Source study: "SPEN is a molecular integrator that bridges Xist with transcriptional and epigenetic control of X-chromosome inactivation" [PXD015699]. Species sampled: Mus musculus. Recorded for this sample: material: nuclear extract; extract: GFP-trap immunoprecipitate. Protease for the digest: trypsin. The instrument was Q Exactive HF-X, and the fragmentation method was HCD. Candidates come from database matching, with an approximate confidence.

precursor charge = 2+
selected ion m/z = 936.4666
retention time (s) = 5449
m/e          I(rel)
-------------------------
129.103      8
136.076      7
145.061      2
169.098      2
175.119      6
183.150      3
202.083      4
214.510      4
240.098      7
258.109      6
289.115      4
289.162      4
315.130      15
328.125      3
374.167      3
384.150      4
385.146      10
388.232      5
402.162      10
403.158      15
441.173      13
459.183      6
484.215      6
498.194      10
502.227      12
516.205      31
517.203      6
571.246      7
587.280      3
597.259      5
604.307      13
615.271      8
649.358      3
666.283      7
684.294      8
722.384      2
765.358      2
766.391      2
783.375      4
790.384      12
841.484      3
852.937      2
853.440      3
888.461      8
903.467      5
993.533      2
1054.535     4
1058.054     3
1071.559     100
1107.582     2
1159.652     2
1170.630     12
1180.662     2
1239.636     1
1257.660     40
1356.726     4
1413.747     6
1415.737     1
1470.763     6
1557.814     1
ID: (+42.01)-ASGGSGGVSVPALWSEVNR
How sure: 99%
Other possibilities: n/a
PTMs: acetylation on the N-terminus
Molecular formula: C80H126N24O28
Monoisotopic mass: 1870.9173 Da
Matched intensity: 79%
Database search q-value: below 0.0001
From protein: Signal recognition particle subunit SRP72 (Srp72, F8VQC1)
Residues the ladder does not order: A1-G3, P11-A12, S15-E16
Peaks accounted for:
175.119 y1
289.162 y2
388.232 y3
604.307 y5
790.384 y6
903.467 y7
1071.559 y9
1170.630 y10
1257.660 y11
1356.726 y12
1413.747 y13
1470.763 y14
1557.814 y15
258.109 b3
315.130 b4
402.162 b5
459.183 b6
516.205 b7
615.271 b8
587.280 y5-NH3
1054.535 y9-NH3
1239.636 y11-H2O
240.098 b3-H2O
384.150 b5-H2O
441.173 b6-H2O
498.194 b7-H2O
597.259 b8-H2O
684.294 b9-H2O
374.167 a5
145.061 internal-SG
169.098 internal-PA
202.083 internal-SGG
289.115 internal-SGGS
403.158 internal-WSE
502.227 internal-WSEV